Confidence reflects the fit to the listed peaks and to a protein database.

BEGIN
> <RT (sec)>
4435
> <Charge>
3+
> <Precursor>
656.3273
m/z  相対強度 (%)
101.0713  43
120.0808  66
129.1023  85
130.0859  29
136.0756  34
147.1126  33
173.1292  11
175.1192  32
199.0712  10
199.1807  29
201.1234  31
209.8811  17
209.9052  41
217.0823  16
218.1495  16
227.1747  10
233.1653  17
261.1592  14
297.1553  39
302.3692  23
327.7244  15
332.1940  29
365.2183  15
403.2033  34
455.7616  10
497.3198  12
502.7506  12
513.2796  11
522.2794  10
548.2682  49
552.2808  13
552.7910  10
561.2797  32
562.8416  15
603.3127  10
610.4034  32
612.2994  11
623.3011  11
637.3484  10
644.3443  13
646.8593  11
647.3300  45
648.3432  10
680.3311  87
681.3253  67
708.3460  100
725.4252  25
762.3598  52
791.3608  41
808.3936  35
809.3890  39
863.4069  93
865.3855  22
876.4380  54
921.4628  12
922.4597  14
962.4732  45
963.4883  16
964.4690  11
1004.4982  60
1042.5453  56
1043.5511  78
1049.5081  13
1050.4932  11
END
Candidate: ERFQFPAQVTDVSENAK selected as M+1 (0.90)
PTMs: none | Monoisotopic mass: 1964.9592 Da | Backbone bonds with an ion: 12 of 16 | From protein: Serine/threonine-protein kinase MRCK alpha (CDC42BPA, Q5VT25) | Taxon: Homo sapiens
Ions assigned: 101.0713 [imm Q], 120.0808 [imm F], 129.1023 [y1-18], 130.0859 [y1-17], 147.1126 [y1], 199.0712 [internal TD-18], 201.1234 [y2-17], 217.0823 [internal TD], 218.1495 [y2], 297.1553 [internal PAQ], 332.1940 [y3], 403.2033 [b6^2+], 502.7506 [b8^2+], 548.2682 [y5], 552.2808 [b9^2+], 561.2797 [b4], 612.2994 [internal PAQVTD], 647.3300 [y6], 708.3460 [b5], 762.3598 [y7], 809.3890 [b14-17^2+], 863.4069 [y8], 876.4380 [b7], 962.4732 [y9], 1004.4982 [b8]

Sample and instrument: The specimen is from Homo sapiens. Recorded for this sample: material: cultured breast cancer cells. Protease for the digest: trypsin. Fragmentation = HCD.